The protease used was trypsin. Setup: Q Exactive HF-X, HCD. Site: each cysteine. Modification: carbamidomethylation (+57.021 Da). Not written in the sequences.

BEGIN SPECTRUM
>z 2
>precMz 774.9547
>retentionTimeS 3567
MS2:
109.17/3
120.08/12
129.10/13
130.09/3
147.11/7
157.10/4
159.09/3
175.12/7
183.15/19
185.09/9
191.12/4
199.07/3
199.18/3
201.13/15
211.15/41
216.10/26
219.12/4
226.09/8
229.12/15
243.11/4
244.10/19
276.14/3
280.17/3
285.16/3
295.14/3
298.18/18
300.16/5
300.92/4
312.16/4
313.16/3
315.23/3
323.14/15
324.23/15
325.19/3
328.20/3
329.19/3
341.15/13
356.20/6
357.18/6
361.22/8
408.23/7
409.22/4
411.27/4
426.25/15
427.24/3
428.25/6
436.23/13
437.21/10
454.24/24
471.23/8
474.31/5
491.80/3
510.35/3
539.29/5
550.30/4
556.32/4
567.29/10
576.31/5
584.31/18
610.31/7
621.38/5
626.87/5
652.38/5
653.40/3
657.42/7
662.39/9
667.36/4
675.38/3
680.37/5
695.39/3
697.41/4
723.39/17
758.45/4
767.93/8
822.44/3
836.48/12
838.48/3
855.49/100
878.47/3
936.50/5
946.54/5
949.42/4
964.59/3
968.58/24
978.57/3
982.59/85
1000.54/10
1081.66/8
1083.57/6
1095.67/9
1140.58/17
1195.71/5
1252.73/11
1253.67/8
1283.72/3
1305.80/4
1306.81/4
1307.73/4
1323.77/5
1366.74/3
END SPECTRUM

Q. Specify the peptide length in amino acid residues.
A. Its length is 13 residues.

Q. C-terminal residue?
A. Lysine (K)

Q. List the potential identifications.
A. ENPLIPLDFHLIK
Probability correct: 0.99
Also possible: n/a

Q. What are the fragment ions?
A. 120.08 (imm F) | 129.10 (y1-H2O) | 130.09 (y1-NH3) | 147.11 (y1) | 216.10 (a2) | 226.09 (b2-H2O) | 244.10 (b2) | 313.16 (a3) | 323.14 (b3-H2O) | 324.23 (int PLI) | 325.19 (int NPL) | 341.15 (b3) | 436.23 (b4-H2O) | 437.21 (b4-NH3) | 454.24 (b4) | 491.80 (y8^2+) | 510.35 (y4) | 550.30 (b5-NH3) | 610.31 (int PLDFH) | 657.42 (y5) | 723.39 (int PLDFHL) | 982.59 (y8) | 1095.67 (y9)
Probably co-isolated: SPLLGFNFVTDNVK (2+, m/z 775.93): 185.09 (b2) | 298.18 (b3) | 411.27 (b4) | 576.31 (y5) | 675.38 (y6) | 822.44 (y7) | 1140.58 (y10) | 1253.67 (y11) | 1366.74 (y12)